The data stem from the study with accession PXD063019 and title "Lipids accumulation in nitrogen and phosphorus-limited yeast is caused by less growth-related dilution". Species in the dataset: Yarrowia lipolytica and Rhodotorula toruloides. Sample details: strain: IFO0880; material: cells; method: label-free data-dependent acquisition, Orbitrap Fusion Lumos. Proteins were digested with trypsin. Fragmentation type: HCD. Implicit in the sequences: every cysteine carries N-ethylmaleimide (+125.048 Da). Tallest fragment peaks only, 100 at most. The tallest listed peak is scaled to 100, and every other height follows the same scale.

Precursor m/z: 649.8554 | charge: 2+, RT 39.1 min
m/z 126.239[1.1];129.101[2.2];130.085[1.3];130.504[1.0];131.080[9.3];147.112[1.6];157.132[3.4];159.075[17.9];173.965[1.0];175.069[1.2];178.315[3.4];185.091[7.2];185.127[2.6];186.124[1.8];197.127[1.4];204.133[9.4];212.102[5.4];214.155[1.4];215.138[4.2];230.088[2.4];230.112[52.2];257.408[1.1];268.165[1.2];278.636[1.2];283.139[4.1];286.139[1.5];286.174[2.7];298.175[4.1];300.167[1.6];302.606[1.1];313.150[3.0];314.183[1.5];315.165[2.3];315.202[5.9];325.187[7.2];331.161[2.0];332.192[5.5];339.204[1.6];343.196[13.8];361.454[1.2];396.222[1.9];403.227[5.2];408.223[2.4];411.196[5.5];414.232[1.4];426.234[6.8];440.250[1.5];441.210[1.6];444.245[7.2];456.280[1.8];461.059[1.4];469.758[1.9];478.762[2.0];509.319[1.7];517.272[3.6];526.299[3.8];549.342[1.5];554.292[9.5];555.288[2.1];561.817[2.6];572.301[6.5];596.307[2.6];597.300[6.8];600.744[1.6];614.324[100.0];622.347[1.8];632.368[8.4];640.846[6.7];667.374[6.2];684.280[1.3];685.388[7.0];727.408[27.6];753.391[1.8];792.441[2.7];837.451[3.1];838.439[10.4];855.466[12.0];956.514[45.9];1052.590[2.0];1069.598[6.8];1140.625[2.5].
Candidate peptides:
1. SAALTQIPNAQGK - near certain, 99%
Mods: none | Error: -2.1 ppm | Explained intensity: 86% | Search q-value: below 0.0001 | Observed mass: 1297.696 Da | Order not shown by the fragments: S1-A2
Assignments: y6 = 614.324 | b3 = 230.112 | y9 = 956.514 | y7 = 727.408 | b2 = 159.075 | b4 = 343.196 | y8 = 855.466 | y8-NH3 = 838.439 | b6-H2O = 554.292 | y2 = 204.133 | a2 = 131.080 | b5 = 444.245 | b4-H2O = 325.187 | b7 = 685.388 | y10 = 1069.598 | b5-H2O = 426.234 | y6-NH3 = 597.300 | precursor-H2O(2+) = 640.846 | b6 = 572.301 | b7-H2O = 667.374 | a4 = 315.202 | y3 = 332.192 | PNAQ internal = 411.196 | b3-H2O = 212.102 | y4 = 403.227 | LT internal = 215.138 | PNA internal = 283.139 | y10-H2O(2+) = 526.299 | y5 = 517.272 | AL-CO internal = 157.132 | ALT internal = 286.174 | AL internal = 185.127 | y11-H2O(2+) = 561.817 | y11 = 1140.625 | y3-NH3 = 315.165 | y1-H2O = 129.101 | y9(2+) = 478.762 | y9-H2O(2+) = 469.758 | IPNA internal = 396.222 | LTQI internal = 456.280 | y2-H2O = 186.124 | QIP internal = 339.204 | y1 = 147.112 | TQIP internal = 440.250 | y3-H2O = 314.183 | LT-H2O internal = 197.127 | ALTQ internal = 414.232 | y1-NH3 = 130.085 | ALT-H2O internal = 268.165